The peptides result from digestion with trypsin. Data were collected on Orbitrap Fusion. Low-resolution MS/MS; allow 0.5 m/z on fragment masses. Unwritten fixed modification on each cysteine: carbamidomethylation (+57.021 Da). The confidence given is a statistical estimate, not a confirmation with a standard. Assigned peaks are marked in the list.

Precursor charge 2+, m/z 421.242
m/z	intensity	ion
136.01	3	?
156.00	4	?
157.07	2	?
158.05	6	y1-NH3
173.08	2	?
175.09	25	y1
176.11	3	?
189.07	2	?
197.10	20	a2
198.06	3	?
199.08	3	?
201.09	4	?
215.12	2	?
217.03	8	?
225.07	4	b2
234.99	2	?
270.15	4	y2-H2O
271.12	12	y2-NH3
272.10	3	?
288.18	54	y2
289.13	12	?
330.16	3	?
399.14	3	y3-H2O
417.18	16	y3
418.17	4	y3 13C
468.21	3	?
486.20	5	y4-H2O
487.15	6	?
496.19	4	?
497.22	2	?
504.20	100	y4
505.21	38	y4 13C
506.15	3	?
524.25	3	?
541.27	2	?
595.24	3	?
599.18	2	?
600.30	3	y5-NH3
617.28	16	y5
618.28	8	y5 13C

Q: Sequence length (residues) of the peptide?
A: Its length is 7 residues.

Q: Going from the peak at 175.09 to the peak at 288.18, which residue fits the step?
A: Gap 113.09: leucine or isoleucine (L/I), residue mass 113.08.

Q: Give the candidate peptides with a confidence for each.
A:
#1 [-17.0265]-QLISEIR (0.99)

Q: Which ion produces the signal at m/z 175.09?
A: m/z 175.09 = y1; the last residue (R), charge 1+.

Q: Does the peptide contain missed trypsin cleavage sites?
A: It has none.

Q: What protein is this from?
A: D-fructose 1,6-bisphosphatase class 2/sedoheptulose 1,7-bisphosphatase (Tery_0948, Q117I5), residues 181 to 187.

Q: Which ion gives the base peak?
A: m/z 504.20 is y4: the last 4 residues (SEIR), charge 1+.